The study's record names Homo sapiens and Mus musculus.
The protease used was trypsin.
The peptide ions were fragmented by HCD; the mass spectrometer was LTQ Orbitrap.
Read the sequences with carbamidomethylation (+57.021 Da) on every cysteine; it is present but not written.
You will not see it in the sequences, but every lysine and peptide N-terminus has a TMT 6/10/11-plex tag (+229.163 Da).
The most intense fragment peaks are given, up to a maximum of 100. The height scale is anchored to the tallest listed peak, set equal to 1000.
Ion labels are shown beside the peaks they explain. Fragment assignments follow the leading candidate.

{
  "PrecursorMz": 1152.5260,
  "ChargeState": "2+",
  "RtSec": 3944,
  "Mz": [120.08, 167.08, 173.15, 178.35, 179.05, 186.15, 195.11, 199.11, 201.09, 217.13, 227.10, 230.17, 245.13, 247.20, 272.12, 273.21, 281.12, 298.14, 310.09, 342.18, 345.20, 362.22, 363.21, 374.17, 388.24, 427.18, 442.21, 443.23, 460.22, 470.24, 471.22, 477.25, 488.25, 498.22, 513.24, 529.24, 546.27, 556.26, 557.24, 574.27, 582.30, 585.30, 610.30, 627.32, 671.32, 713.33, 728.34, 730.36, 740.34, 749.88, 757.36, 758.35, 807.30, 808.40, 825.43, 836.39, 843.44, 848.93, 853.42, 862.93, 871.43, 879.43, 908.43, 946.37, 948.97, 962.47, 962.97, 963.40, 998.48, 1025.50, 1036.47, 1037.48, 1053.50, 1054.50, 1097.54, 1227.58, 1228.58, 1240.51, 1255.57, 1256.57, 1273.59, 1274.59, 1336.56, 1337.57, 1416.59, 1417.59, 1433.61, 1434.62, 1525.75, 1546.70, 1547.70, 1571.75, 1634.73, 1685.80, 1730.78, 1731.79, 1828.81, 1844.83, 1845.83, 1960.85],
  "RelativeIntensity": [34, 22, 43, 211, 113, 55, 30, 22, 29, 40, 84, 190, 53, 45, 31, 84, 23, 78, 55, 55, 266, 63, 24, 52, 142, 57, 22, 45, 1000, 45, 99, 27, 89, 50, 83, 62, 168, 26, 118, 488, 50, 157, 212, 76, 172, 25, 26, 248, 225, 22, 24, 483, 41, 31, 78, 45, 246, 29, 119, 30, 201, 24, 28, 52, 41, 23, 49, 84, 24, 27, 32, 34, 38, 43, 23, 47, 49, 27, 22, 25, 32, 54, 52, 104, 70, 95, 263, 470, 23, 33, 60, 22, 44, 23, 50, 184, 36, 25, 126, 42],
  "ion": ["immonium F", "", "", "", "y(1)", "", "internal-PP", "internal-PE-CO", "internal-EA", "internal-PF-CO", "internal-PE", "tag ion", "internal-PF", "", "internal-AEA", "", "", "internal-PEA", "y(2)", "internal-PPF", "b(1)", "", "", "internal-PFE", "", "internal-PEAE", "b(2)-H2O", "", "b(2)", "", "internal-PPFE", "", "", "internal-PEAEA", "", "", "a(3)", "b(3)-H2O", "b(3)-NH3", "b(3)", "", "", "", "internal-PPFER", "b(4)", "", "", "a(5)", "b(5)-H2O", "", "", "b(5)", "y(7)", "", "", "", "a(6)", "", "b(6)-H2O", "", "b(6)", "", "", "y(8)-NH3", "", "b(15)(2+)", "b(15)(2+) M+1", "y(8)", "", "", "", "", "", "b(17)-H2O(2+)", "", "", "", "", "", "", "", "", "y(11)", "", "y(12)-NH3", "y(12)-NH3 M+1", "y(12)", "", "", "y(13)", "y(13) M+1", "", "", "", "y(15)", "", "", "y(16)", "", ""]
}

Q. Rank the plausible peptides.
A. DDNPSLPPFERPEAEAMC
Conf.: 99%